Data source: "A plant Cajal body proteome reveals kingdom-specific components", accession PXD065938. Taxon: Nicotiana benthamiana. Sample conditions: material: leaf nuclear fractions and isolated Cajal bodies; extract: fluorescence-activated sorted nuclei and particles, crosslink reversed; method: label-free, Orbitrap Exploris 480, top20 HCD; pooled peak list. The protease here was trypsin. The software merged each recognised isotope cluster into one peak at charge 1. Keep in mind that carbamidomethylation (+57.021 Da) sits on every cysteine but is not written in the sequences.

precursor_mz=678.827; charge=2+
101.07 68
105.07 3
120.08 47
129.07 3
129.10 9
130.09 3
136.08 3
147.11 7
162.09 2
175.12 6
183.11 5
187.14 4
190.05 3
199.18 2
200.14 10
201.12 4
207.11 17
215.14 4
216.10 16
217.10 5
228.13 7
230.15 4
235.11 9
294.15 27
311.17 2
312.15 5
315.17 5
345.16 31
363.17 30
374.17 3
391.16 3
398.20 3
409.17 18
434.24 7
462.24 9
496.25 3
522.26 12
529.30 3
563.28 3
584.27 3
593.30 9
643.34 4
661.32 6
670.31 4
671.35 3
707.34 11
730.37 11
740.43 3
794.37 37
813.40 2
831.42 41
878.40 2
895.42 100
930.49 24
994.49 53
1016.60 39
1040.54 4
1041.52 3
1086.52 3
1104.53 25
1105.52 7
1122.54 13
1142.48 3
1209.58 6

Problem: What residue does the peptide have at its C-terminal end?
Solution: It is lysine (K).

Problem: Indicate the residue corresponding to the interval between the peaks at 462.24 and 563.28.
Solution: The difference is 101.04, which corresponds to threonine (T), residue mass 101.05.

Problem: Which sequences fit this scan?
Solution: FSQVTSNALDM[+15.9949]K
Estimated confidence: confident, 99%
Close rivals: none found

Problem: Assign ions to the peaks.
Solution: 101.07 is imm Q; 120.08 is imm F; 129.10 is y1-H2O; 130.09 is y1-NH3; 147.11 is y1; 183.11 is internal VT-H2O; 200.14 is internal QV-CO; 201.12 is internal VT; 207.11 is a2; 216.10 is internal SQ; 217.10 is b2-H2O; 228.13 is internal QV; 230.15 is y2-CH4SO; 235.11 is b2; 294.15 is y2; 315.17 is internal SQV; 345.16 is b3-H2O; 363.17 is b3; 374.17 is internal TSNA; 391.16 is y3-H2O; 409.17 is y3; 434.24 is a4; 462.24 is b4; 522.26 is y4; 529.30 is y5-CH4SO; 563.28 is b5; 593.30 is y5; 643.34 is y6-CH4SO; 670.31 is parent-NH3^2; 707.34 is y6; 730.37 is y7-CH4SO; 794.37 is y7; 831.42 is y8-CH4SO; 878.40 is y8-NH3; 895.42 is y8; 930.49 is y9-CH4SO; 994.49 is y9; 1104.53 is y10-H2O; 1105.52 is y10-NH3; 1122.54 is y10; 1209.58 is y11

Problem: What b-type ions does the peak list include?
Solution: b2, b3, b4 and b5.

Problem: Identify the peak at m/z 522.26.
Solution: m/z 522.26 is identified as y4, representing the last 4 residues (LDMK), charge 1+.

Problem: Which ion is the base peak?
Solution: Ion y8 is the peak at m/z 895.42: the last 8 residues (TSNALDMK), charge 1+.